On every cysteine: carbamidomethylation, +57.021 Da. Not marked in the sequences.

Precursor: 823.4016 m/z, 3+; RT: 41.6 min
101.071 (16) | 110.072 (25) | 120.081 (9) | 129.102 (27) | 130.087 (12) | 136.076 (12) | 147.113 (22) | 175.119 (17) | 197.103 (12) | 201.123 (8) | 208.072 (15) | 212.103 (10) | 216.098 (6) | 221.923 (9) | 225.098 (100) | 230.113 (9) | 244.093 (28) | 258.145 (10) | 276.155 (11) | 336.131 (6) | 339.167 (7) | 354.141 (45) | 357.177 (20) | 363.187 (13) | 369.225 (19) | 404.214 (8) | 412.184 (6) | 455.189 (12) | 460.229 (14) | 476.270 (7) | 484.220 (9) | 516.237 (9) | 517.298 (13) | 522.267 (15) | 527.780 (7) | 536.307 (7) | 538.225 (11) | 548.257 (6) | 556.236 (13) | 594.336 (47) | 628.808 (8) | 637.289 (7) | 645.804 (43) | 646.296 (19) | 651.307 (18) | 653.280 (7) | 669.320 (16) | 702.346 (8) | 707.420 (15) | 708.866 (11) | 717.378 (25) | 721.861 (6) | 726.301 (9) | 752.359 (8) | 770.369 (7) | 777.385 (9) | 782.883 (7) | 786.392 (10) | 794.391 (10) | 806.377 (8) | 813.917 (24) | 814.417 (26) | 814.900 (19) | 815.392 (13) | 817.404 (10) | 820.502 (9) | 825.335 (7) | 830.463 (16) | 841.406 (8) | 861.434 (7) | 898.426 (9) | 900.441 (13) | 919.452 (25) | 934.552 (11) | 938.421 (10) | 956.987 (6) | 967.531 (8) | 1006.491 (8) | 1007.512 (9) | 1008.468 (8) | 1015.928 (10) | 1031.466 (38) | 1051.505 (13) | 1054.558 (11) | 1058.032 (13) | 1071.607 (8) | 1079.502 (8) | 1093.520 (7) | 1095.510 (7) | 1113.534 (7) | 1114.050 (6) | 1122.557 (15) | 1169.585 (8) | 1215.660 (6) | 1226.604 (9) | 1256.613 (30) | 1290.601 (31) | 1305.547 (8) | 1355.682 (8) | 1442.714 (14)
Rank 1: SHETTITQQSVSDSHLAELQEK (confident)
Precursor error: +0.1 ppm
Explained intensity: 48%
Backbone bonds with an ion: 20 of 21
Protein match: Myomegalin (PDE4DIP, Q5VU43)
Residues: 226-247
Measured neutral mass: 2467.183 Da
Annotated peaks: Q immonium (101.071), H immonium (110.072), y1-H2O (129.102), y1-NH3 (130.087), y1 (147.113), a2 (197.103), int TQ-H2O (212.103), int QS (216.098), b2 (225.098), int TQ (230.113), y2-H2O (258.145), y2 (276.155), b3-H2O (336.131), b3 (354.141), y3 (404.214), b4 (455.189), y4 (517.298), y9++ (527.780), b5-H2O (538.225), b10-H2O++ (548.257), b5 (556.236), y11++ (628.808), b6-H2O (651.307), b6 (669.320), y6 (717.378), y13++ (721.861), b7-H2O (752.359), b7 (770.369), y21+++ (794.391), precursor-H2O+++ (817.404), y7 (830.463), y15-NH3++ (841.406), b8 (898.426), y16++ (900.441), y17++ (956.987), y8 (967.531), y18++ (1007.512), b9-H2O (1008.468), y9 (1054.558), y19++ (1058.032), b10-H2O (1095.510), y20-NH3++ (1114.050), y20++ (1122.557), y10 (1169.585), y11 (1256.613), y12 (1355.682), y13 (1442.714)

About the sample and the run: Species of origin: Homo sapiens. Experimental condition: material: bladder tissue; method: LC-MS/MS, Q Exactive HF. Peptides were fragmented with HCD.